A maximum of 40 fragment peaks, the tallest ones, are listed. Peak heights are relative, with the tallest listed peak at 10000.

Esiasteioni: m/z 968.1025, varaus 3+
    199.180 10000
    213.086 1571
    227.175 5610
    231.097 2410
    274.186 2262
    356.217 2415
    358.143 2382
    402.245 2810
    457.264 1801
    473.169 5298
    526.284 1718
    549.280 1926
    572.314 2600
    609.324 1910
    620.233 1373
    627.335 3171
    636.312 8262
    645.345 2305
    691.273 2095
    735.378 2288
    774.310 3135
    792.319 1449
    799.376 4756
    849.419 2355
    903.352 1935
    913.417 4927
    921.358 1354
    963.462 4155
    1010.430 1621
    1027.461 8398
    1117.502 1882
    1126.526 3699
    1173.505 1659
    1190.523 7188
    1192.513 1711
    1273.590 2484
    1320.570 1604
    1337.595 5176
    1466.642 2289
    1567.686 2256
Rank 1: LIETSTPMEDFATEFYNNYSM[Oxidation]QVR (very high)
Modified residues: oxidation on M21
Explained intensity: 91%
Cleavages seen: 16 of 23
Source protein: N-terminal acetyltransferase A complex subunit NAT1 (NAT1, P12945)
Protein positions: 685-708
Organism: Saccharomyces cerevisiae
Observed mass: 2901.286 Da
Order not shown by the fragments: S5-T6, P7-D10, F11-A12, V23-R24
Labelled peaks: y2 = 274.19, y3 = 402.25, y4 = 549.28, y5 = 636.31, y6 = 799.38, y7 = 913.42, y8 = 1027.46, y9 = 1190.52, y10 = 1337.60, y11 = 1466.64, y12 = 1567.69, b2 = 227.18, b3 = 356.22, b4 = 457.26, b6 = 645.35, b10 = 1117.50, y5-CH4SO = 572.31, y6-CH4SO = 735.38, y7-CH4SO = 849.42, y8-CH4SO = 963.46, y8-NH3 = 1010.43, y9-CH4SO = 1126.53, y9-NH3 = 1173.51, y10-CH4SO = 1273.59, y10-NH3 = 1320.57, b5-H2O = 526.28, b6-H2O = 627.34, a2 = 199.18, internal ET-H2O = 213.09, internal ET = 231.10, internal PME = 358.14, internal PMED = 473.17, internal PMEDF = 620.23, internal PMEDFA = 691.27

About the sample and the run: In terms of species, the sample is from Saccharomyces cerevisiae. Conditions of this sample: strain: BY4741; material: cells; genotype: ARD1-protein A tagged; treatment: bait Ard1p (NatA); extract: IgG affinity purification of translating ribosomes (sel-TRAP). Cleavage enzyme: trypsin. MS2 spectra: HCD, acquired on Q Exactive.